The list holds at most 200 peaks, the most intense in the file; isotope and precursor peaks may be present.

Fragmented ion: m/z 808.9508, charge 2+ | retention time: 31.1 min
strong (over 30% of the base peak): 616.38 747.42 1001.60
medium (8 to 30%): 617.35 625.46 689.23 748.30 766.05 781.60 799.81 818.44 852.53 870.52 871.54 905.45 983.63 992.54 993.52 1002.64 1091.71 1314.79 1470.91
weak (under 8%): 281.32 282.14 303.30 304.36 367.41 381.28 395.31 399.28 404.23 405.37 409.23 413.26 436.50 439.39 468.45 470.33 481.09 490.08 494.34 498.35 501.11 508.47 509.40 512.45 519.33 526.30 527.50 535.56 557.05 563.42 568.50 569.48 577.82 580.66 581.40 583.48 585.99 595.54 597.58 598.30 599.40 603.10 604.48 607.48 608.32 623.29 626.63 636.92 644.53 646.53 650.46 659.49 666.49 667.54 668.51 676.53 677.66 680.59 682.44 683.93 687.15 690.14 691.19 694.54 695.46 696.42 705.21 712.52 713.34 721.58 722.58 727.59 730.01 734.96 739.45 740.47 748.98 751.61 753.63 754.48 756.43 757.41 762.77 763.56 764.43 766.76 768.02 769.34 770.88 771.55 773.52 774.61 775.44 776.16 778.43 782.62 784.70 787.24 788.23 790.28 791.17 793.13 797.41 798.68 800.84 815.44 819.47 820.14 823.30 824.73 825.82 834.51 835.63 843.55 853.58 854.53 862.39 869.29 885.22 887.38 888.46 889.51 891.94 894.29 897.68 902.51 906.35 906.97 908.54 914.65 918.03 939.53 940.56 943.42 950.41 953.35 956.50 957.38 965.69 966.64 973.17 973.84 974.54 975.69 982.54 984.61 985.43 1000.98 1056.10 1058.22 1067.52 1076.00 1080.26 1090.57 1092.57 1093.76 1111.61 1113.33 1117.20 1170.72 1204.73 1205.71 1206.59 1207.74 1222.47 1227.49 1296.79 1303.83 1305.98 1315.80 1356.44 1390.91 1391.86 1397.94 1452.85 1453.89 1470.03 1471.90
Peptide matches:
* IISVLVSSAMPDTGVK, probability 99%
Monoisotopic mass: 1615.8855 Da
Intensity explained: 72%
Precursor neutral mass: 1615.887 Da
Annotated peaks:
303.30 → y3
413.26 → b4
508.47 → b5-H2O
509.40 → b5-H2O 13C
526.30 → b5
607.48 → b6-H2O
608.32 → b6-H2O 13C
616.38 → y6
617.35 → y6 13C
625.46 → b6
626.63 → b6 13C
694.54 → b7-H2O
712.52 → b7
713.34 → b7 13C
747.42 → y7
748.30 → y7 13C
771.55 → a8
781.60 → b8-H2O
782.62 → b8-H2O 13C
799.81 → precursor-H2O 2+
818.44 → y8
819.47 → y8 13C
852.53 → b9-H2O
870.52 → b9
871.54 → b9 13C
905.45 → y9
906.35 → y9 13C
983.63 → b10-H2O
992.54 → y10
993.52 → y10 13C
1001.60 → b10
1002.64 → b10 13C
1091.71 → y11
1092.57 → y11 13C
1204.73 → y12
1205.71 → y12 13C
1314.79 → b13
1315.80 → b13 13C
1390.91 → y14
1391.86 → y14 13C
1452.85 → b15-H2O
1453.89 → b15-H2O 13C
1470.91 → b15
1471.90 → b15 13C

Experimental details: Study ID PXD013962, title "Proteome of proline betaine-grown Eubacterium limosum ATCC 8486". Organism of origin: Eubacterium limosum. The study asks which enzymes let the human gut acetogen Eubacterium limosum demethylate proline betaine to N-methyl proline. Cells grown on defined medium with proline betaine were profiled by proteomics, and the proteomes were compared with lactate-grown cells to find the proline betaine:tetrahydrofolate methyltransferase system. Anaerobic cultures harvested at OD600 0.45; cryogrinding, RIPA and urea/thiourea lysis, TCA precipitation, trypsin digestion; 2D LC (high-pH C18, 8 fractions, then low-pH C18) on Orbitrap Fusion with CID/ETD ion-trap MS2. Digestion was done with trypsin. The experiment used Orbitrap Fusion as its mass spectrometer. The fragment scans are low resolution (about ±0.5 m/z).